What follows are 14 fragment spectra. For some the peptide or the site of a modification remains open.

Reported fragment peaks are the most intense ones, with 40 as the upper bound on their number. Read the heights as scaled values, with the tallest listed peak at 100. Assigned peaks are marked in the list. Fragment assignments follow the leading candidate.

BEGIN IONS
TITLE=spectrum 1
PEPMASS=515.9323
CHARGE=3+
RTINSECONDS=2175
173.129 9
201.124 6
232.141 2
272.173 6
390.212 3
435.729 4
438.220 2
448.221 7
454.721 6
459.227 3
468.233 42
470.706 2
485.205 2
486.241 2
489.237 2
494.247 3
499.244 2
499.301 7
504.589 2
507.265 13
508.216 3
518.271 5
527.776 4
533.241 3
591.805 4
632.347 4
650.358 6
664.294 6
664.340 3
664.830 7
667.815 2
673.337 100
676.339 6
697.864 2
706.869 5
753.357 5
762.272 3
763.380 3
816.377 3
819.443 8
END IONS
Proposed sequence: no reliable match

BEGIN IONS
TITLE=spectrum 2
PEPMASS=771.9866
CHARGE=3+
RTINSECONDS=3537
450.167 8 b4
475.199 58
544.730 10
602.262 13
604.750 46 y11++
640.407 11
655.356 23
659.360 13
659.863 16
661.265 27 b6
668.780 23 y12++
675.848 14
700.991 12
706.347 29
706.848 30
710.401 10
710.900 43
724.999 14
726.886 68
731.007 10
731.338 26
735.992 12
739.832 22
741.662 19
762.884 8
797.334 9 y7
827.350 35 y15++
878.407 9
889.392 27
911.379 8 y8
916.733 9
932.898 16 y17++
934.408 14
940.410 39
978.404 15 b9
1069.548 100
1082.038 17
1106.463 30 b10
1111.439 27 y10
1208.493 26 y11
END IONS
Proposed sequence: NSM(ox)TPNPGYQPS(-h2o)MNTSDMMGR
Estimated confidence: tentative
Other possibilities: n/a

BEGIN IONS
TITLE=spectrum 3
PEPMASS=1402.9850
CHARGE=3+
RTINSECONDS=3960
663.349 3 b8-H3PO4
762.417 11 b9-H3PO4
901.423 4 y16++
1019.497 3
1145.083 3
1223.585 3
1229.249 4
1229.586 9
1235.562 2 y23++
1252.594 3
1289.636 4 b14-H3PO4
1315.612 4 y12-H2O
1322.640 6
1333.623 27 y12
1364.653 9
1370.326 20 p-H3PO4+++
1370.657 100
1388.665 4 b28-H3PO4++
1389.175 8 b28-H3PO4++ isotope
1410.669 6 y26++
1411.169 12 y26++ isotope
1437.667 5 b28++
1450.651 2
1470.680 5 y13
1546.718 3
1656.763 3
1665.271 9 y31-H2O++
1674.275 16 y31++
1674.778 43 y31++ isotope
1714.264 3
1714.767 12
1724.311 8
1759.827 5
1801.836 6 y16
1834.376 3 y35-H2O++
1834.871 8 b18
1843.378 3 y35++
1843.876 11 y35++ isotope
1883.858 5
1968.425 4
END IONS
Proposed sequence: SGPLS(ph)PAAVPGNQMPPRPPSGQSDSIMHPSMNQSSIAQDR
Estimated confidence: fair
Other possibilities: S(ph)GPLSPAAVPGNQMPPRPPSGQSDSIMHPSMNQSSIAQDR - speculative
Too few site-determining ions to place the modification firmly.

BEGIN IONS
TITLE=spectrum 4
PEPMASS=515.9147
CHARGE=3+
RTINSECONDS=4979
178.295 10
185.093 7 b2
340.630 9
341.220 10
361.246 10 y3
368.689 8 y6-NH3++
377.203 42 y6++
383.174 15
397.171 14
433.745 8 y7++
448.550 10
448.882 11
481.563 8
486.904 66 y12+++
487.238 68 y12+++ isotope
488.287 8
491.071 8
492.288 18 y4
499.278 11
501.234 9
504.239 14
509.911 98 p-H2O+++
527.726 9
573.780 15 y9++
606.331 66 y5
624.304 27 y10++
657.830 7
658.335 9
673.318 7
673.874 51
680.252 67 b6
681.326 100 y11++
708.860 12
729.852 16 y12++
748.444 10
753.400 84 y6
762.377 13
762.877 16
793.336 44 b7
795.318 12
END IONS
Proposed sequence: SPNTEEIFNMLTK with a sodium ion in place of a proton (+21.982 Da) (unlocalised)
Estimated confidence: good
Other possibilities: n/a

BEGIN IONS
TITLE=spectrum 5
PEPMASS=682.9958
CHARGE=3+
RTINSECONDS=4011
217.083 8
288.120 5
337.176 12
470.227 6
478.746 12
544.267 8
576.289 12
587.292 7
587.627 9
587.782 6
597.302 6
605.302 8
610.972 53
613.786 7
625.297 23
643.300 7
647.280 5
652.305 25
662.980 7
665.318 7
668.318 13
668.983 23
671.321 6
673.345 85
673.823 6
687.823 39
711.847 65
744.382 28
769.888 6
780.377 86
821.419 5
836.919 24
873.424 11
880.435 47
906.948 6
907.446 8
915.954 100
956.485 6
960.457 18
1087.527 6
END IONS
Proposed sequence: not identified

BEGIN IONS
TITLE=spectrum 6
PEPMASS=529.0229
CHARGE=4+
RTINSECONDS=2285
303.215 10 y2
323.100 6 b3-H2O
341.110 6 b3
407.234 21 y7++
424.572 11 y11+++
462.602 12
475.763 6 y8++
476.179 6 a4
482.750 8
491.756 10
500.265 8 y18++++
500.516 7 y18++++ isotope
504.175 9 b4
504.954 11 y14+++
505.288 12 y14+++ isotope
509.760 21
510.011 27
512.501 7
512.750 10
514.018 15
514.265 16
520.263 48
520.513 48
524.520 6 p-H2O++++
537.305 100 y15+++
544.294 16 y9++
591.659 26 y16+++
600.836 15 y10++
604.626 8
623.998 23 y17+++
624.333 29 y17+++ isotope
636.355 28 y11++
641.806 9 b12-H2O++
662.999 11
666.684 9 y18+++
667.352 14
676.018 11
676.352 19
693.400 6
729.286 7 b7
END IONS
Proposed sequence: DQN(-nh3)YPGAIAIHHPNVAEKR
Estimated confidence: tentative
Other possibilities: DQ(-nh3)NYPGAIAIHHPNVAEKR - speculative
Too few site-determining ions to place the modification firmly.

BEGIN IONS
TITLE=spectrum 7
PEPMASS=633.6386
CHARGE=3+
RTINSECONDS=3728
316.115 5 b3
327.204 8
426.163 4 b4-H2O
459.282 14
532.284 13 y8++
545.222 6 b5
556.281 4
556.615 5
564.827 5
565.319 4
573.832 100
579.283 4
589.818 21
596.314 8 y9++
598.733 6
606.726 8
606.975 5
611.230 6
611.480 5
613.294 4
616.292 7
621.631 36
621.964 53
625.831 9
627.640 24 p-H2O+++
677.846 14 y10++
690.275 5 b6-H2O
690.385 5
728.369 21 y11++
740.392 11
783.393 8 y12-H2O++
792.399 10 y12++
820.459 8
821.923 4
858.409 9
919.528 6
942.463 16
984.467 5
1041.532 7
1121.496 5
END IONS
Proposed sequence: (fo)-ADTQTYQPYNKDWIK
Estimated confidence: speculative
Other possibilities: n/a

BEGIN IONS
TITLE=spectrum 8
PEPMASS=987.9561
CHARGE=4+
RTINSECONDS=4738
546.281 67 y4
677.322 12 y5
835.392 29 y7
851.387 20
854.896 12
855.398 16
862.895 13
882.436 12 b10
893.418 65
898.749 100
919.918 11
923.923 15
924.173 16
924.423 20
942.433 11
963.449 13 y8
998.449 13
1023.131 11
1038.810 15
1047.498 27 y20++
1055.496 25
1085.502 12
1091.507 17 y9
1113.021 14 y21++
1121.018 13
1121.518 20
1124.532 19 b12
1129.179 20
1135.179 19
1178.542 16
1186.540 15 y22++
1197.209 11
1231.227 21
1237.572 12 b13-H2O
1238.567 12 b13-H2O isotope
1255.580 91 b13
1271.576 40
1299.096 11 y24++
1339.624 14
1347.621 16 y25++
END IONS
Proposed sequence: VSAPPGSSAQQNMPPQM(ox)MGGPIQASAEVAQQGTMWQGR, carrying a sodium ion in place of a proton (+21.982 Da) at an undetermined site
Estimated confidence: speculative
Other possibilities: VSAPPGSSAQQNMPPQMM(ox)GGPIQASAEVAQQGTMWQGR with a sodium ion in place of a proton (+21.982 Da) (unlocalised) - speculative
Too few site-determining ions to place the modification firmly.

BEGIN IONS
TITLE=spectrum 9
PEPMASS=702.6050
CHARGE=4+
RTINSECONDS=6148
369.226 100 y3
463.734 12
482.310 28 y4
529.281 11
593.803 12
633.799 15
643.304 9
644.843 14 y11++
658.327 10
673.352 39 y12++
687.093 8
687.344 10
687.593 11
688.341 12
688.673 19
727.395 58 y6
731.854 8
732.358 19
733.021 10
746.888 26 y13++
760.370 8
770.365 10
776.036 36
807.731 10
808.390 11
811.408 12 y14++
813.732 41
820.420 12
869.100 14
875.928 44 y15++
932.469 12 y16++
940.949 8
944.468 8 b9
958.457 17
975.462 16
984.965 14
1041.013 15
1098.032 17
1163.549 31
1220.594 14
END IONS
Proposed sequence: TTQQDVASLLEEFGPIESINMIPPR + a sodium ion in place of a proton (+21.982 Da) (site open)
Estimated confidence: tentative
Other possibilities: n/a

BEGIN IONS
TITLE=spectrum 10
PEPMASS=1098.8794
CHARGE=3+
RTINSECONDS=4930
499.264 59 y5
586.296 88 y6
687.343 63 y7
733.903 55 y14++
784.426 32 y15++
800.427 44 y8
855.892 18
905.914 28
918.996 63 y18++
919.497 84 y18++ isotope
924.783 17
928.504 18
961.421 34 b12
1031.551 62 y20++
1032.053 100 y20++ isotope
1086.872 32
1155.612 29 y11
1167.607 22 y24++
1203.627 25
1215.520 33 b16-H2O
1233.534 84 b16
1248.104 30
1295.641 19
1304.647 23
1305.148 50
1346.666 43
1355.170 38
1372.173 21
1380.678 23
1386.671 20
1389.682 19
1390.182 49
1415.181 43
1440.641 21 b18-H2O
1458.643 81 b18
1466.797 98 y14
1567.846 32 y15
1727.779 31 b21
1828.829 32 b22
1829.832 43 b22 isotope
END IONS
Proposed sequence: FGAMGGGGPSAAGGGTPQPTATPTLNQLLTSPSS(-h2o)AR
Estimated confidence: speculative
Other possibilities: FGAMGGGGPSAAGGGTPQPTATPTLNQLLTSPS(-h2o)SAR - speculative
Too few site-determining ions to place the modification firmly.

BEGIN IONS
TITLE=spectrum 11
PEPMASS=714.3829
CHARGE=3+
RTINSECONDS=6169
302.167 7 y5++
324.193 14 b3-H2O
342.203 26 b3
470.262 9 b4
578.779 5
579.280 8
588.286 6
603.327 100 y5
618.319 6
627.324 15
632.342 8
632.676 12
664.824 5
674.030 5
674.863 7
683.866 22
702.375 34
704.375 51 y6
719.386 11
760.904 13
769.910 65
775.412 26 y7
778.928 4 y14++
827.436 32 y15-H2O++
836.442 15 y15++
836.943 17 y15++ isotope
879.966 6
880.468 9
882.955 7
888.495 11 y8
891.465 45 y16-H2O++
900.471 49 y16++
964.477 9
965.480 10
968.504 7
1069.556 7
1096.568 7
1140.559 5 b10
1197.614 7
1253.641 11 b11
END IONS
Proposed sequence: (fo)-LSIQDNNVDLILATPPFSR
Estimated confidence: speculative
Other possibilities: LS(fo)IQDNNVDLILATPPFSR - speculative
Too few site-determining ions to place the modification firmly.

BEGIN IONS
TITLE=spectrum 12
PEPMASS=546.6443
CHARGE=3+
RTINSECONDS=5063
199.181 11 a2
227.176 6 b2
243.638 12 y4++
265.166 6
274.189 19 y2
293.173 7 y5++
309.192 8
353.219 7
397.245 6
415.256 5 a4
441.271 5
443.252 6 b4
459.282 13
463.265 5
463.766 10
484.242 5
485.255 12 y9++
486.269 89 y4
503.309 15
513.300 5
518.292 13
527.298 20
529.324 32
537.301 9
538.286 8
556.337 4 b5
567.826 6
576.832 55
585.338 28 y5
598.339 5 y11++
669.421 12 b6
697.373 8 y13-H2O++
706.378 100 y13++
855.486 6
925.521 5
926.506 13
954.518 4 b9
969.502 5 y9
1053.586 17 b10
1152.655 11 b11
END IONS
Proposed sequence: LISEILS(-h2o)ESVVPDVR
Estimated confidence: tentative
Other possibilities: LISEILSES(-h2o)VVPDVR - speculative; LISEILSE(-h2o)SVVPDVR - speculative
Too few site-determining ions to place the modification firmly.

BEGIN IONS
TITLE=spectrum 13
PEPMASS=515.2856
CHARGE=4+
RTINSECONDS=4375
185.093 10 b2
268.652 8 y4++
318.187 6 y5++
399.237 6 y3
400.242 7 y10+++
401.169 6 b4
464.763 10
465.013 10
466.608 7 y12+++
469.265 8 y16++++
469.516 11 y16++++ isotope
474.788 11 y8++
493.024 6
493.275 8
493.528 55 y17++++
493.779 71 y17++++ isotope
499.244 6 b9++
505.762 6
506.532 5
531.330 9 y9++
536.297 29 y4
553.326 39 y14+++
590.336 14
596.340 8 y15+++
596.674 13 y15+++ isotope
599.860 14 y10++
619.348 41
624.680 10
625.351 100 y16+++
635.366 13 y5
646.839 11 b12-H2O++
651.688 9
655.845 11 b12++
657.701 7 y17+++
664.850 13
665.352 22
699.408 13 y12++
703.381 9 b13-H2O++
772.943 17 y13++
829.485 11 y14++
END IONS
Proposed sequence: SPSELFAQHIVTIVHH(ox)VK
Estimated confidence: fair
Other possibilities: SPSELFAQHIVTIVH(ox)HVK - speculative
Too few site-determining ions to place the modification firmly.

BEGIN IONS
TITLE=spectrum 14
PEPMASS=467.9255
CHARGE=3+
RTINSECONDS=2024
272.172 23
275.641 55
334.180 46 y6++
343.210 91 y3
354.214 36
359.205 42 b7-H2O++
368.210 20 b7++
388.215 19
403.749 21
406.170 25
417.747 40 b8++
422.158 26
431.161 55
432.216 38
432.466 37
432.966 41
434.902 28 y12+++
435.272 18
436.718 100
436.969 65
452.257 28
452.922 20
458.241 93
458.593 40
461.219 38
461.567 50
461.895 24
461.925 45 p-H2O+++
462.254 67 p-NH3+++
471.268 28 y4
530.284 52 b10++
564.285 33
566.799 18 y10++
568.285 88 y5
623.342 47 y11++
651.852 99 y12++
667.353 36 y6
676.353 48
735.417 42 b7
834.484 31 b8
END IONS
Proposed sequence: VGIQHSLVN(-nh3)QPAR
Estimated confidence: fair
Other possibilities: n/a

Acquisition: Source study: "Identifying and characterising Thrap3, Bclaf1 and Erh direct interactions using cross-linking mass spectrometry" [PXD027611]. Sample: Mus musculus. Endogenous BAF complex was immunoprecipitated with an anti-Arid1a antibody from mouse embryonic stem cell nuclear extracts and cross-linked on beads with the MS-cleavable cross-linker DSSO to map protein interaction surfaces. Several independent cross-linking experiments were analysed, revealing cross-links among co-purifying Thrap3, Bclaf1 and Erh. The sample: strain: mouse embryonic stem cells; material: nuclear extract; treatment: DSSO cross-linking; extract: anti-ARID1A immunoprecipitation, high-pH reversed-phase fractionated. Digestion: trypsin. Acquisition: CID on Orbitrap Fusion Lumos.